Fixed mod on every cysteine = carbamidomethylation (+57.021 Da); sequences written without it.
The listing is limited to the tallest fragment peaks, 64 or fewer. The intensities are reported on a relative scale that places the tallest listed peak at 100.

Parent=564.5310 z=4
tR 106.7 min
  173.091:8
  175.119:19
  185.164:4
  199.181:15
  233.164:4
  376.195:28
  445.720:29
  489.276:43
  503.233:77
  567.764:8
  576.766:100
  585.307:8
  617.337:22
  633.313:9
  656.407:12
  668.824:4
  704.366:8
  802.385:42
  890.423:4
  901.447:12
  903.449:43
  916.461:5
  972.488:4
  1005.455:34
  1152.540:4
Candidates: {"EAPLHASNVAIFN[Deamidated]GETNKADR": 0.90}
Formula: C96H151N29O34 | Mass error: -1.3 ppm | Intensity explained: 76% | Protein's organism: Pseudomonas putida
Peak labels: 175.119 (y1) | 489.276 (y4) | 704.366 (y6) | 890.423 (y8) | 445.720 (y8(2+)) | 1005.455 (y9) | 503.233 (y9(2+)) | 1152.540 (y10) | 576.766 (y10(2+)) | 633.313 (y11(2+)) | 668.824 (y12(2+)) | 585.307 (y5-H2O) | 567.764 (y10-H2O(2+)) | 802.385 (b8-H2O) | 901.447 (b9-H2O) | 972.488 (b10-H2O) | 173.091 (a2)

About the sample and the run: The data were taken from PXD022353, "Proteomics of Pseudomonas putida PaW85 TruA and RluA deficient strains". The sample was taken from Pseudomonas putida KT2440. Conditions of this sample: strain: PaW85 (KT2440 isogenic); material: whole cells; genotype: truA deletion; medium: M9 glucose + casamino acids; time: mid-log phase. Proteins were proteolysed with trypsin. MS used: LTQ Orbitrap XL.